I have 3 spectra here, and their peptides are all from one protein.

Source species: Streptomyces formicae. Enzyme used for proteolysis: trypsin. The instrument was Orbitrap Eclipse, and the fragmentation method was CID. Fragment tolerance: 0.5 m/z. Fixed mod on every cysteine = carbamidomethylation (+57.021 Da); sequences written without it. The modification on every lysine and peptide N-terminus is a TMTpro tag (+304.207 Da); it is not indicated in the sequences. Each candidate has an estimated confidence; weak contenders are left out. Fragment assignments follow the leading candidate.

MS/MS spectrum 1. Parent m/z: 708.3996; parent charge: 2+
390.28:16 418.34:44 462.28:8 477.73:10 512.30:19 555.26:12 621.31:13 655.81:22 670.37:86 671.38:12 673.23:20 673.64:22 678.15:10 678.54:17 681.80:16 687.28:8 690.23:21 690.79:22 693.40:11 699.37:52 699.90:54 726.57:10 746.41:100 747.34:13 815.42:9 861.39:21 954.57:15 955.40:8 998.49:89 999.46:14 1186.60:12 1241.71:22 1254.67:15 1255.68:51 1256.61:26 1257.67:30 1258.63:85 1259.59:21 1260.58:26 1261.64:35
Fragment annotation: y4 462.28; y7 746.41; y8 861.39; y9 998.49; b1 418.34; b2 555.26; b3 670.37; b6 954.57; b6^2 477.73; b9 1241.71; b9^2 621.31; a1 390.28; precursor-18^2 699.37; b3 13C 671.38; y7 13C 747.34; b6 13C 955.40; y9 13C 999.46
Proposed peptides:
* IHDANVSLSR (prob. 99%)

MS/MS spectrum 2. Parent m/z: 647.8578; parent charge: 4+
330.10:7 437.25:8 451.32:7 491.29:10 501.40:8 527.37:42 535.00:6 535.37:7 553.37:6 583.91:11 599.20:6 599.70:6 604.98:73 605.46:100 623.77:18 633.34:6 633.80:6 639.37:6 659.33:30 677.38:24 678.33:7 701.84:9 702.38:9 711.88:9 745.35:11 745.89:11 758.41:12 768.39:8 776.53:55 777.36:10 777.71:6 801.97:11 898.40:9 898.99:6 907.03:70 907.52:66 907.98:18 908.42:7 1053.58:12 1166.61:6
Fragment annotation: y4 553.37; y9 1053.58; y9^2 527.37; y10 1166.61; y10^2 583.91; y11^2 633.34; y12^2 701.84; y13^2 745.35; y14^2 801.97; y16^2 907.03; y16^3 605.46; b2 491.29; b4 677.38; b5 776.53; b6^2 437.25; b11^2 711.88; b12^2 768.39; b4-18 659.33; b5-18 758.41; b4 13C 678.33; b5 13C 777.36
Proposed peptides:
* ADVSVPILSHVLPSNSDHLQR (prob. 99%)

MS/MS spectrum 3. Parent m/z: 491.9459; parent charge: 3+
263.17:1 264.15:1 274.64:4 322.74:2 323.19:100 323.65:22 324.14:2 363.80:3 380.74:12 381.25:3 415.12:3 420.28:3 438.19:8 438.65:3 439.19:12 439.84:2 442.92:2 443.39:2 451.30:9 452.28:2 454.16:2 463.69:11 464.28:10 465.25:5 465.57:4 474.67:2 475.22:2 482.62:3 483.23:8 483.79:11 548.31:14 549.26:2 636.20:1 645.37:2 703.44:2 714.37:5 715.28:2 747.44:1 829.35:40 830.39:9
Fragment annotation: y1 451.30; y2 548.31; y2^2 274.64; y3 645.37; y3^2 323.19; y4^2 380.74; b1 420.28; b3 714.37; b4 829.35; b4^2 415.12; b5^2 463.69; y1 13C 452.28; b3 13C 715.28; b4 13C 830.39
Proposed peptides:
* DFFDPPK (prob. 99%)

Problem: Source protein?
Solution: GDP-mannose 6-dehydrogenase (KY5_0166c, A0A291Q116).

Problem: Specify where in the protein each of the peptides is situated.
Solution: DFFDPPK (170-176), ADVSVPILSHVLPSNSDHLQR (286-306), IHDANVSLSR (354-363).

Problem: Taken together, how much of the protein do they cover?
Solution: 38 of 441 residues; coverage 9%.